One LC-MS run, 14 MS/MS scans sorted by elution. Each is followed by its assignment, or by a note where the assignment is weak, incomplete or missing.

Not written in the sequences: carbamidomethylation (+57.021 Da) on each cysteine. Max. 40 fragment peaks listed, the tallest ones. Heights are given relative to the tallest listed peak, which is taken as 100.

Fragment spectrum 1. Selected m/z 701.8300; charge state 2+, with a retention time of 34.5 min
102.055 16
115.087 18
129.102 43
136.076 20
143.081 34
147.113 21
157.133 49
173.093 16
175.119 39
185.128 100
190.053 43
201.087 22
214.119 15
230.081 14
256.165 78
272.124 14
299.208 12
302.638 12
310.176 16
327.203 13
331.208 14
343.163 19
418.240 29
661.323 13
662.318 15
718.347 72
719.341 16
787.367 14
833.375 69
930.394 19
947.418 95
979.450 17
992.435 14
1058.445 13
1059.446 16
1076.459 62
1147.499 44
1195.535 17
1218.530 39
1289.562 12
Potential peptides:
1. IAAAENN[+0.9840]GNESGVR, 98%
Molecular formula: C55H91N19O24; Theoretical neutral mass: 1401.6484 Da; Mass error: -2.1 ppm; Intensity explained: 78%; Source protein: Interferon-induced helicase C domain-containing protein 1 (IFIH1, Q9BYX4)
Annotation:
  175.12 y1
  331.21 y3
  418.24 y4
  661.32 y6
  718.35 y7
  833.38 y8
  947.42 y9
  1076.46 y10
  1147.50 y11
  1218.53 y12
  1289.56 y13
  185.13 b2
  256.17 b3
  327.20 b4
  930.39 y9-NH3
  1058.45 y10-H2O
  157.13 a2
  299.21 a4
  115.09 internal-AA-CO
  143.08 internal-AA
  173.09 internal-AE-CO
  201.09 internal-AE
  214.12 internal-AAA
  272.12 internal-AAE
  343.16 internal-AAAE
  102.06 imm(E)
  1059.45 y10-H2O isotope

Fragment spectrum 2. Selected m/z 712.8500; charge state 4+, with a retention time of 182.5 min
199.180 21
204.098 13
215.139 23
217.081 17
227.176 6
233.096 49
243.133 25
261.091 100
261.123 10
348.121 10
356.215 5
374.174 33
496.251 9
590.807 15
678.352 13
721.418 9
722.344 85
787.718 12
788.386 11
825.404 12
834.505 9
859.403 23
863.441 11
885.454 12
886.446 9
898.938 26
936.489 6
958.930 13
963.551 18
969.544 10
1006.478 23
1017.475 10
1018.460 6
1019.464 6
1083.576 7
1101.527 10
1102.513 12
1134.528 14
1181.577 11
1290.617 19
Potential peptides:
1. MEIIELAN[+0.9840]HPYFVGVQFHPEFSSR, 60%
2. MEIIELANHPYFVGVQFHPEFSSR isolated at M+1, 30%
Source protein: CTP synthase 2 (CTPS2, Q9NRF8)
Annotation for the leading candidate:
  496.25 y4
  722.34 y6
  859.40 y7
  1006.48 y8
  1134.53 y9
  1290.62 y11
  898.94 y15 2+
  1181.58 y20 2+
  863.44 y22 3+
  261.09 b2
  374.17 b3
  233.10 a2
  199.18 internal-II-CO
  215.14 internal-EI-CO
  227.18 internal-II
  243.13 internal-EI
  261.12 internal-PY
  356.22 internal-EII

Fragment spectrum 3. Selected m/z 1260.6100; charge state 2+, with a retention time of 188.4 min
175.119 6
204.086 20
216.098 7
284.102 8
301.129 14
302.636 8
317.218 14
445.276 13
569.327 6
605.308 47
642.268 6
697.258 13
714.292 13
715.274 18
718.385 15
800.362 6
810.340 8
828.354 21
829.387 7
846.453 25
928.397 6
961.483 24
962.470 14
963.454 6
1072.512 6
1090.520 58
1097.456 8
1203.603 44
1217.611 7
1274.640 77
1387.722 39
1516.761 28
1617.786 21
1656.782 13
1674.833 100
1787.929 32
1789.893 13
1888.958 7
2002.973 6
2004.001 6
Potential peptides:
1. WNTDNTLGTEIAIEDQICQGLK isolated at M+1, 90%
Molecular formula: C107H171N29O39S; Theoretical neutral mass: 2518.2010 Da; Intensity explained: 77%; Source protein: Non-selective voltage-gated ion channel VDAC2 (VDAC2, P45880)
Annotation:
  317.22 y3
  445.28 y4
  605.31 y5
  718.39 y6
  846.45 y7
  961.48 y8
  1090.52 y9
  1203.60 y10
  1274.64 y11
  1387.72 y12
  1516.76 y13
  1674.83 y15
  1787.93 y16
  1888.96 y17
  301.13 b2
  1072.51 y9-H2O
  284.10 b2-NH3
  714.29 b6-H2O
  715.27 b6-NH3
  828.35 b7-NH3
  216.10 internal-NT

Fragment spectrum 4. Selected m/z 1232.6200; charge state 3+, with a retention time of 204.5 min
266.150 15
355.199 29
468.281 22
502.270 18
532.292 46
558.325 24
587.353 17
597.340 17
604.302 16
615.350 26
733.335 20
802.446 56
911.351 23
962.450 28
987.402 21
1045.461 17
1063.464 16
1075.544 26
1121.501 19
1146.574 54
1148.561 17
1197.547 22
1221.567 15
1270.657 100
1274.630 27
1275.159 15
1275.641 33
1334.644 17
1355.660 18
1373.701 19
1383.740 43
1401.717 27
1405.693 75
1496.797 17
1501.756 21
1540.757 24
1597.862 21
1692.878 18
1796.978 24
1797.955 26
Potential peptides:
1. LPSVAFPTAMMPQQDGQVAQTILPAYHPFPASVGK isolated at M+1, 75%
2. LPSVAFPTAMMPQQDGQVAQ[+0.9840]TILPAYHPFPASVGK, 5%
Annotation for the leading candidate:
  558.33 y6
  802.45 y8
  1270.66 y12
  1383.74 y13
  1597.86 y15
  1796.98 y17
  1275.16 y24 2+
  1540.76 y29 2+
  468.28 b5
  615.35 b6
  1146.57 b11
  597.34 b6-H2O
  587.35 a6
  355.20 internal-PSVA

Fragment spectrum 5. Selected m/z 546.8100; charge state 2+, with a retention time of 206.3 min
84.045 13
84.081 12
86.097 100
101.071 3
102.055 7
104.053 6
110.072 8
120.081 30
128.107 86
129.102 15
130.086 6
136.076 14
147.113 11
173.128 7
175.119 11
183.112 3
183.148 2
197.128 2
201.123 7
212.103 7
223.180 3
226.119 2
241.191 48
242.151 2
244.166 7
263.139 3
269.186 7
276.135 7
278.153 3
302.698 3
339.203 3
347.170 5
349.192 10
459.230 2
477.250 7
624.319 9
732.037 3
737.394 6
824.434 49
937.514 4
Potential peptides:
1. [+42.0106]-LISLFQAMK, 99%
Molecular formula: C51H85N11O13S; Theoretical neutral mass: 1091.6049 Da; Mass error: +0.5 ppm; Intensity explained: 85%; Source protein: Plectin (PLEC, Q15149)
Annotation:
  147.11 y1
  278.15 y2
  349.19 y3
  477.25 y4
  624.32 y5
  737.39 y6
  824.43 y7
  937.51 y8
  269.19 b2
  129.10 y1-H2O
  130.09 y1-NH3
  128.11 a1
  241.19 a2
  173.13 internal-IS-CO
  183.11 internal-IS-H2O
  201.12 internal-IS
  276.14 internal-FQ
  347.17 internal-FQA
  84.05 imm(Q-NH3)
  84.08 imm(K-NH3)
  86.10 imm(L/I)
  101.07 imm(Q)
  104.05 imm(M)
  120.08 imm(F)

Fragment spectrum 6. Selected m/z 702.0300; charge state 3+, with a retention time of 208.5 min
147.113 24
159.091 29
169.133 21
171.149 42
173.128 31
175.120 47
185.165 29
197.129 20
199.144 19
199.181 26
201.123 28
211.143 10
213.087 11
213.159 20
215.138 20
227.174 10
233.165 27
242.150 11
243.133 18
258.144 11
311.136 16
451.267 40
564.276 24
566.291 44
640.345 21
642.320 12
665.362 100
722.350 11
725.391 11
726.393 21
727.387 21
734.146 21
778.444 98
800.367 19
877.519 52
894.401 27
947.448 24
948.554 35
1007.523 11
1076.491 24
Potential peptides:
1. Q[+0.9840]STTHLADGPFAVLVDYIR, 50%
2. QSTTHLADGPFAVLVDYIR isolated at M+1, 40%
Source protein: E3 ubiquitin-protein ligase HUWE1 (HUWE1, Q7Z6Z7)
Annotation for the leading candidate:
  175.12 y1
  451.27 y3
  566.29 y4
  665.36 y5
  778.44 y6
  877.52 y7
  948.55 y8
  722.35 b7-H2O
  894.40 b9-H2O
  185.17 internal-VL-CO
  213.16 internal-VL

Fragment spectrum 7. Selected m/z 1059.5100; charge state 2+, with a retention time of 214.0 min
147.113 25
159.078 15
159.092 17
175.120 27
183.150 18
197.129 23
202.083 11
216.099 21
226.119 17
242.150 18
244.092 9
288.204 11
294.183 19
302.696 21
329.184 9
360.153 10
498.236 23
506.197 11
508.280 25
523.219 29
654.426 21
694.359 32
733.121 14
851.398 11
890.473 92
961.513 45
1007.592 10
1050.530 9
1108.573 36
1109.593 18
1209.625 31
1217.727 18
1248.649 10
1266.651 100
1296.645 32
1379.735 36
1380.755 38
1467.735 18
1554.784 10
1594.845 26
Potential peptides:
1. SASNYSQLGTFAPVWDVFK isolated at M+1, 90%
Molecular formula: C99H141N23O29; Theoretical neutral mass: 2116.0266 Da; Intensity explained: 70%; Source protein: F-BAR domain only protein 2 (FCHO2, Q0JRZ9)
Annotation:
  147.11 y1
  294.18 y2
  508.28 y4
  694.36 y5
  890.47 y7
  961.51 y8
  1108.57 y9
  1209.63 y10
  1266.65 y11
  1379.74 y12
  1594.85 y14
  159.08 b2
  360.15 b4
  523.22 b5
  851.40 b8
  1248.65 y11-H2O
  506.20 b5-NH3
  197.13 internal-PV
  202.08 internal-SN
  216.10 internal-SQ
  242.15 internal-QL
  329.18 internal-SQL
  498.24 internal-PVWD
  159.09 imm(W)

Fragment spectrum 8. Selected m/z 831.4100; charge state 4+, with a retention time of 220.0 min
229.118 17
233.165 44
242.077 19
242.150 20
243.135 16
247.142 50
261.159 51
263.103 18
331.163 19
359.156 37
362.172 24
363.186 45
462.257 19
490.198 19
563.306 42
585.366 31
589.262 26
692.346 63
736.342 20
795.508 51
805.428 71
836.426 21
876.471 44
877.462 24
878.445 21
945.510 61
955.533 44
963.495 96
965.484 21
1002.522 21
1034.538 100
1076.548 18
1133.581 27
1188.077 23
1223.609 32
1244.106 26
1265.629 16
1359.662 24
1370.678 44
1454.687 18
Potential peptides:
1. VFDSGVMVIELQ[+0.9840]SHKEEEMVASALETVSEK, 75%
2. VFDSGVMVIELQSHKEEEMVASALETVSEK isolated at M+1, 20%
Source protein: Vacuolar protein-sorting-associated protein 36 (VPS36, Q86VN1)
Annotation for the leading candidate:
  363.19 y3
  462.26 y4
  563.31 y5
  692.35 y6
  805.43 y7
  876.47 y8
  963.50 y9
  1034.54 y10
  1188.08 y21 2+
  1359.66 y24 2+
  247.14 b2
  362.17 b3
  736.34 b7
  836.43 b15 2+
  965.48 b17 2+
  243.14 internal-IE
  263.10 internal-FD
  359.16 internal-DSGV

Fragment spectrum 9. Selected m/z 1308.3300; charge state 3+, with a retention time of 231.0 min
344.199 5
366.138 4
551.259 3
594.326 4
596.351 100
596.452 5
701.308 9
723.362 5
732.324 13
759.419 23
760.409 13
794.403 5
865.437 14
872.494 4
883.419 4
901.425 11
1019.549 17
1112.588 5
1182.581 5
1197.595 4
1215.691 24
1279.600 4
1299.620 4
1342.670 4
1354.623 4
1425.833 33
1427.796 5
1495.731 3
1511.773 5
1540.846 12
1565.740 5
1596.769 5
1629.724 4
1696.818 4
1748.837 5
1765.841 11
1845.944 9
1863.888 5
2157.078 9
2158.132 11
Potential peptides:
1. TVPVSSNDTPPSALQ[+0.9840]EAAPLTSSMDPLPVFLYPPVQR, 90%
Molecular formula: C176H276N42O57S; Theoretical neutral mass: 3921.9710 Da; Mass error: -0.7 ppm; Intensity explained: 64%; Source protein: Pogo transposable element with ZNF domain (POGZ, Q7Z3K3)
Annotation:
  596.35 y5
  759.42 y6
  872.49 y7
  1019.55 y8
  1215.69 y10
  1425.83 y12
  1540.85 y13
  1845.94 y16
  1511.77 y28 2+
  901.43 b9
  1182.58 b12
  1495.73 b15
  1863.89 b19
  883.42 b9-H2O
  1748.84 b18-H2O
  344.20 internal-PVF

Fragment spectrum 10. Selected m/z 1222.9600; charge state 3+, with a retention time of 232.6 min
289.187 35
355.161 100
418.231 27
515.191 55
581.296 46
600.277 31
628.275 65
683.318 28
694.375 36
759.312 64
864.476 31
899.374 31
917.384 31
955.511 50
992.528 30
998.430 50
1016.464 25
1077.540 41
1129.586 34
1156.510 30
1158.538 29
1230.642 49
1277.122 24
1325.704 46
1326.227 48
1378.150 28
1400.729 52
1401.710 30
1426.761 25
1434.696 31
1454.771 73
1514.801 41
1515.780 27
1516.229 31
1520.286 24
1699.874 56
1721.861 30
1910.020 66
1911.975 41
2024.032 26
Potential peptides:
1. PQECLMGTVGTLLLEN[+0.9840]PLGQNGLTHQGLLYEAAK, 95%
2. PQECLMGTVGTLLLENPLGQNGLTHQGLLYEAAK isolated at M+1, 5%
Molecular formula: C160H260N42O52S2; Theoretical neutral mass: 3665.8433 Da; Mass error: +4.0 ppm; Intensity explained: 78%; Source protein: Isoleucine--tRNA ligase, cytoplasmic (IARS1, P41252)
Annotation for the leading candidate:
  289.19 y3
  418.23 y4
  581.30 y5
  694.38 y6
  864.48 y8
  992.53 y9
  1129.59 y10
  1230.64 y11
  1400.73 y13
  1514.80 y14
  1699.87 y16
  1910.02 y18
  955.51 y18 2+
  1077.54 y20 2+
  1326.23 y25 2+
  1454.77 y28 2+
  1520.29 y29 2+
  355.16 b3
  515.19 b4
  628.28 b5
  759.31 b6
  917.38 b8
  1016.46 b9
  1325.70 y12-H2O
  899.37 b8-H2O
  998.43 b9-H2O
  1156.51 b11-H2O
  600.28 a5

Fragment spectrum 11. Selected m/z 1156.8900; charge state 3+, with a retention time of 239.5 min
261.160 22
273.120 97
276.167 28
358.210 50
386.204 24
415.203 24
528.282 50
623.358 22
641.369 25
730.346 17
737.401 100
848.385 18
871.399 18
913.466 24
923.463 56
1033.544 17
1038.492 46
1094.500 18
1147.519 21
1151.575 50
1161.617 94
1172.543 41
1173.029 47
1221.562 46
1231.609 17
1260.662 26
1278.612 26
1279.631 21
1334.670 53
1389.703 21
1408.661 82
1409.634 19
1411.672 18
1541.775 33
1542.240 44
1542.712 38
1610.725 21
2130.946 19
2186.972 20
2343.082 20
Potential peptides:
1. ASNLPMSVIIVGVGGADFEAMEQLDADGGPLHTR isolated at M+1, 90%
Molecular formula: C149H239N41O50S2; Theoretical neutral mass: 3466.6861 Da; Intensity explained: 61%; Source protein: Copine-1 (CPNE1, Q99829)
Annotation:
  276.17 y2
  623.36 y5
  737.40 y7
  923.46 y9
  1038.49 y10
  1151.58 y11
  1279.63 y12
  1408.66 y13
  2186.97 y21
  2343.08 y23
  1221.56 y24 2+
  1334.67 y26 2+
  1541.78 y30 2+
  273.12 b3
  386.20 b4
  913.47 b9
  358.21 a4
  415.20 internal-PMSV
  528.28 internal-PMSVI
  641.37 internal-PMSVII

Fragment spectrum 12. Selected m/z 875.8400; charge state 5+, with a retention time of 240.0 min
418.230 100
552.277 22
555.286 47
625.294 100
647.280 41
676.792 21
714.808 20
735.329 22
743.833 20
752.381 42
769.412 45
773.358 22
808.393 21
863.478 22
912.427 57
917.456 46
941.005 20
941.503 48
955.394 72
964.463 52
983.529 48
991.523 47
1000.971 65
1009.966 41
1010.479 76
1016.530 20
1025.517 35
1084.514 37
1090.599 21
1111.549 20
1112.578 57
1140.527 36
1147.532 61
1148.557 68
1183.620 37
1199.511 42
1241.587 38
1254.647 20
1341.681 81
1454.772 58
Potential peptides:
1. HISGTEPLEITCIHAEETFQVTGQQIISAAETLTLHPSSK isolated at M+1, 80%
Annotation:
  418.23 y4
  555.29 y5
  769.41 y7
  983.53 y9
  1112.58 y10
  1183.62 y11
  1254.65 y12
  1341.68 y13
  1454.77 y14
  941.01 y18 2+
  991.52 y19 2+
  625.29 b6
  964.46 b9
  1009.97 b18 2+
  1147.53 b20 2+
  752.38 y7-NH3
  1000.97 b18-H2O 2+
  941.50 y18 2+ isotope

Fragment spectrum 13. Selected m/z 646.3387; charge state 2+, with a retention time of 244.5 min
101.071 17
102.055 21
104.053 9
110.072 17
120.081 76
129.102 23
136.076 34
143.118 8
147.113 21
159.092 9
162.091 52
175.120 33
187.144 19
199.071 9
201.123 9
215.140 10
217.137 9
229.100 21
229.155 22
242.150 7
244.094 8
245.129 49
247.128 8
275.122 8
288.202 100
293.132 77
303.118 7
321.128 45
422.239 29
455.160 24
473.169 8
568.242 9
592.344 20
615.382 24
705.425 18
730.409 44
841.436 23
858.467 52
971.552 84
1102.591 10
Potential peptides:
1. [+42.0106]-FMLQDVLDLR, 50%
2. [+42.0106]-FMLQDVIDLR, 50%
Annotation for the leading candidate:
  175.12 y1
  288.20 y2
  615.38 y5
  730.41 y6
  858.47 y7
  971.55 y8
  1102.59 y9
  321.13 b2
  841.44 y7-NH3
  303.12 b2-H2O
  162.09 a1
  293.13 a2
  242.15 internal-LQ
  244.09 internal-QD
  101.07 imm(Q)
  104.05 imm(M)
  120.08 imm(F)

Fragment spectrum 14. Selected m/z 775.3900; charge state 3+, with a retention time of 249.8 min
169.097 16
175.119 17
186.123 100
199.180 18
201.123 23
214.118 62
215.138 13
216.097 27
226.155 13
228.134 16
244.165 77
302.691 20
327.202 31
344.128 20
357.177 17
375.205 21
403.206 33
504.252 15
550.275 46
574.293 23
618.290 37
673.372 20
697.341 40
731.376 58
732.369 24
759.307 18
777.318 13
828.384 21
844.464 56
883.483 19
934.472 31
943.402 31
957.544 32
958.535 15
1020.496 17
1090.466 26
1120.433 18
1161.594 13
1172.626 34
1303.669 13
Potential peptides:
1. NVLTTFSQEMSQLILNEMPK isolated at M+1, 85%
2. NVLTTFSQ[+0.9840]EMSQLILNEMPK, 5%
Molecular formula: C101H167N25O33S2; Theoretical neutral mass: 2322.1600 Da; Intensity explained: 56%; Source protein: Probable ATP-dependent RNA helicase DDX60 (DDX60, Q8IY21)
Annotation for the leading candidate:
  244.17 y2
  375.21 y3
  504.25 y4
  618.29 y5
  731.38 y6
  844.46 y7
  957.54 y8
  1172.63 y10
  1303.67 y11
  214.12 b2
  327.20 b3
  1020.50 b9
  226.16 y2-H2O
  186.12 a2
  215.14 internal-LT
  216.10 internal-SQ
  228.13 internal-LN
  357.18 internal-LNE

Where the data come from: Sample species: Homo sapiens. The sample: strain: OVISE; material: cultured cells; genotype: ARID1A mutant with tet-inducible wild-type ARID1A; treatment: doxycycline (ARID1A induction); dose: 1 µg/ml; time: 96 h; medium: RPMI 1640 with 10% fetal calf serum. Cleaved with trypsin. Fragmented by HCD.